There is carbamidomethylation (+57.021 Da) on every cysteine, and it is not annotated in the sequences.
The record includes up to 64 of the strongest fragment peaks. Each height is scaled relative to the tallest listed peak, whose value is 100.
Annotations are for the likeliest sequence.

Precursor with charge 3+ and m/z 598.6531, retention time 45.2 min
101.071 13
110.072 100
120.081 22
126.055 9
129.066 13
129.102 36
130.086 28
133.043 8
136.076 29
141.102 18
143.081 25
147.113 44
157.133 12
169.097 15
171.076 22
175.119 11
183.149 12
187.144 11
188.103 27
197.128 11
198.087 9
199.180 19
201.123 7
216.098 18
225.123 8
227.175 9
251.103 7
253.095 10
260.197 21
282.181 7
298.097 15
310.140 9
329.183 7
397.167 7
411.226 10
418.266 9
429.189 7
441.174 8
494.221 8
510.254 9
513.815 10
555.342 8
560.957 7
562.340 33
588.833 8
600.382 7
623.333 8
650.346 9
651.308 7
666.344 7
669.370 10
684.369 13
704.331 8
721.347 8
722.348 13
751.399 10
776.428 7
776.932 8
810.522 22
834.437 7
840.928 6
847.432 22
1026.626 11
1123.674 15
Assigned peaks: 110.07 immonium H | 147.11 y1 | 129.10 y1-H2O | 136.08 immonium Y | 130.09 y1-NH3 | 847.43 y7 | 260.20 y2 | 684.37 y6 | 183.15 a2 | 418.27 y4 | 494.22 internal-PAIN[Ammonia-loss]D | 201.12 y4-NH3²⁺ | 560.96 y15³⁺ | 282.18 b3 | 834.44 b8 | 840.93 y15²⁺
Assignment: IPAIN[Ammonia-loss]DLNLYEHTGLK
Certainty: outside chance
Alternatives: IPAINDLN[Ammonia-loss]LYEHTGLK, outside chance
Precursor neutral mass: 1792.937 Da

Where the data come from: This sample is of Salmo salar origin. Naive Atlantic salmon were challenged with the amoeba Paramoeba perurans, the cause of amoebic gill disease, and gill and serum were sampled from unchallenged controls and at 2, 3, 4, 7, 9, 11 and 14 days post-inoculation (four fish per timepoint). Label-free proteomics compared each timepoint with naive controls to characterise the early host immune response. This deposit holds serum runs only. Experimental condition: material: blood serum. Protein cleavage by trypsin. Spectra from Q Exactive, fragmentation method HCD.